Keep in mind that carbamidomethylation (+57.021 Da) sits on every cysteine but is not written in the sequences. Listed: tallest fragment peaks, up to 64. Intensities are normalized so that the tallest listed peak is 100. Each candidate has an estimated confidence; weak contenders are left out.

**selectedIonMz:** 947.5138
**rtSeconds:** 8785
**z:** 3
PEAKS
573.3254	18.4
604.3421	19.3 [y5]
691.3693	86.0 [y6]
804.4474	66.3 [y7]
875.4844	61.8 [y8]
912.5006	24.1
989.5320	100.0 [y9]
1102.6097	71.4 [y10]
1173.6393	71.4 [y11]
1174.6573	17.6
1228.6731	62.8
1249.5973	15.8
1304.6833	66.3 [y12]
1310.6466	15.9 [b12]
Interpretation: EKLPQADNETIAILMAINALSTQLSR (0.90)
PTMs: none
Formula: C122H210N34O41S
Monoisotopic mass: 2839.5113 Da
Mass error: +2.9 ppm
Intensity explained: 80%
Backbone bonds with an ion: 9 of 25
Species: Streptococcus mutans
Precursor neutral mass: 2839.520 Da

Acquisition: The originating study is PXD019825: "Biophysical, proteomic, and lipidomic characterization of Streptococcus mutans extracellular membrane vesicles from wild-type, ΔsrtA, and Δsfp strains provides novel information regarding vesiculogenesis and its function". The material is from Streptococcus mutans serotype C. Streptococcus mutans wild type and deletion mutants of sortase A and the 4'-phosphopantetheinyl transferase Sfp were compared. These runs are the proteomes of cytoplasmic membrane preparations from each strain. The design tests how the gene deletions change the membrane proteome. Digestion protease: trypsin. Instrument | Q Exactive HF.